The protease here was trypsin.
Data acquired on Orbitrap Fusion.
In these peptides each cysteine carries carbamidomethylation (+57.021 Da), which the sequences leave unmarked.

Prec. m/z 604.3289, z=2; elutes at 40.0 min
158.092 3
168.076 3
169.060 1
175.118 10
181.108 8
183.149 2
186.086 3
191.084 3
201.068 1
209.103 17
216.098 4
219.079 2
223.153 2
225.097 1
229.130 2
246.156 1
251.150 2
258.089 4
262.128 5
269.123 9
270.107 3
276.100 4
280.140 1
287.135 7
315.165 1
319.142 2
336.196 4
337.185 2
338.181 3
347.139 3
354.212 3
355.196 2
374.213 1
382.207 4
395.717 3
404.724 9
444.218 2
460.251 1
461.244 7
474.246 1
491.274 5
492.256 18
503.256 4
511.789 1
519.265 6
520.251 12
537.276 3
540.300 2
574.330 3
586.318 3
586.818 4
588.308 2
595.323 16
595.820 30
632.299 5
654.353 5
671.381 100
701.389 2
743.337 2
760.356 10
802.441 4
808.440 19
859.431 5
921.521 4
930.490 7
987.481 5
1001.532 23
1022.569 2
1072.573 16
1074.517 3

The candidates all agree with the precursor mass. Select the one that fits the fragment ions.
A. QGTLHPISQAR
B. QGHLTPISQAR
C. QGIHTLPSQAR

A.

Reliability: almost certain
Peak annotations:
y6 671.381
precursor-NH3(2+) 595.820
y7 808.440
precursor-H2O(2+) 595.323
b5-NH3 520.251
y1 175.118
y7(2+) 404.724
b3-H2O 269.123
b3 287.135
y4 461.244
b5-H2O 519.265
y6-NH3 654.353
b4-H2O 382.207
y8 921.521
int. SQ 216.098
y6(2+) 336.196
y7-H2O(2+) 395.717
y5 574.330
b3-NH3 270.107
b2-H2O 168.076
b5 537.276
b2 186.086
a2 158.092
int. LH 251.150
y9 1022.569
y2-NH3 229.130
y10(2+) 540.300
y4-NH3 444.218
int. LH-CO 223.153
y9(2+) 511.789
y2 246.156
y3 374.213
b2-NH3 169.060
Probable co-eluting peptide: MSGAVQEAQER, 2+, precursor 603.28. Ions: b2 219.079, b3 276.100, b4 347.139, y4 503.256, y5 632.299, y6 760.356, y9 987.481, y10 1074.517